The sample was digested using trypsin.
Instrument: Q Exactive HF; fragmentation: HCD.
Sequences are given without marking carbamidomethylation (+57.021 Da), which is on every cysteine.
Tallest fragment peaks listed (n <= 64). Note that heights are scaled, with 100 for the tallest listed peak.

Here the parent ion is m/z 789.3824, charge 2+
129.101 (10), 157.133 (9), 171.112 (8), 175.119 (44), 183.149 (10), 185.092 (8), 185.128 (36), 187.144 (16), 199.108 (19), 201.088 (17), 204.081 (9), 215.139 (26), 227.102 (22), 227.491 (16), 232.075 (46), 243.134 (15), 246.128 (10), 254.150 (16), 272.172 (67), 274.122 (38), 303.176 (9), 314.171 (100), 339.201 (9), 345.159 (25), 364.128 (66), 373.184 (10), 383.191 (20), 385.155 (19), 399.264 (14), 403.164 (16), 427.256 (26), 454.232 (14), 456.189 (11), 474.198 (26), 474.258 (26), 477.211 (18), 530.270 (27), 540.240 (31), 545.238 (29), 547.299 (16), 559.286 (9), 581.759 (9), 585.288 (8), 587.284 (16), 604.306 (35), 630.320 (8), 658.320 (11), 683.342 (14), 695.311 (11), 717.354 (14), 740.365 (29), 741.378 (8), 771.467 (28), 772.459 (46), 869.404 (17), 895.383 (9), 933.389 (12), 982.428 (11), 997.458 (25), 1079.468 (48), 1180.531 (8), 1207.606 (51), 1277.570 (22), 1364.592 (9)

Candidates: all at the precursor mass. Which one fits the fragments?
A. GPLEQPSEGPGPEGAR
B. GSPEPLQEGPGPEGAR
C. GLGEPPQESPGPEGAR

Answer: B
Matched b and y ions: 5 for A, 9 for B and 5 for C.

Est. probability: 99%
Peak identities:
175.119: y1
303.176: y3
683.342: y7
740.365: y8
869.404: y9
997.458: y10
1207.606: y12
604.306: y12^2+
717.354: y14^2+
Probable co-eluting peptide: TLSPTPSAEGYQDGR (2+, m/z 789.87): b2 215.139, y6 695.311, y8 895.383, y10 1079.468, y12 1277.570